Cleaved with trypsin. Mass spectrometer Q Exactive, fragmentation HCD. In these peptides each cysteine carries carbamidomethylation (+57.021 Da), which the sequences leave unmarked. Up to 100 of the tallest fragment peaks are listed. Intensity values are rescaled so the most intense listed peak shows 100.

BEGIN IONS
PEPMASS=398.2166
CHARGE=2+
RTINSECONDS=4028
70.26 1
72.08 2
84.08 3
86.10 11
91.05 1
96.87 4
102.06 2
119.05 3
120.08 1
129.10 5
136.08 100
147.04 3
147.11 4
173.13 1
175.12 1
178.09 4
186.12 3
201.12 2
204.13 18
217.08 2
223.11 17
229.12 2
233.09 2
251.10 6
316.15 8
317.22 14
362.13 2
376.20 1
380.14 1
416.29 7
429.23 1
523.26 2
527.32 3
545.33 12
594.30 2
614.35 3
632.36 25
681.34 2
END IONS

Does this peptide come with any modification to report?
None to report.

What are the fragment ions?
{"y1 +K": 147.11, "y2 +G": 204.13, "y3 +L": 317.22, "y4 +V": 416.29, "y5 +E": 545.33, "y6 +S": 632.36, "b2 +YS": 251.10, "b3 +E": 380.14, "y1-18": 129.10, "y2-18": 186.12, "y5-18": 527.32, "y6-18": 614.35, "b2-18": 233.09, "b3-18": 362.13, "a2": 223.11, "int(EV-28)": 201.12, "int(SE)": 217.08, "int(EV)": 229.12, "int(SEV)": 316.15, "int(SEVL)": 429.23, "immonium V": 72.08, "immonium K-17": 84.08, "immonium L/I": 86.10, "immonium E": 102.06, "immonium Y": 136.08}

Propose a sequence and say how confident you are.
YSEVLGK
Assignment confidence: 99%
Lower-ranked matches: -

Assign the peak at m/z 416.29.
m/z 416.29 is assigned as y4, that is, the last 4 residues (VLGK), charge 1+.

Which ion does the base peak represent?
What appears at m/z 136.08 is immonium Y, namely the immonium ion of tyrosine.

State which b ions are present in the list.
b2 and b3.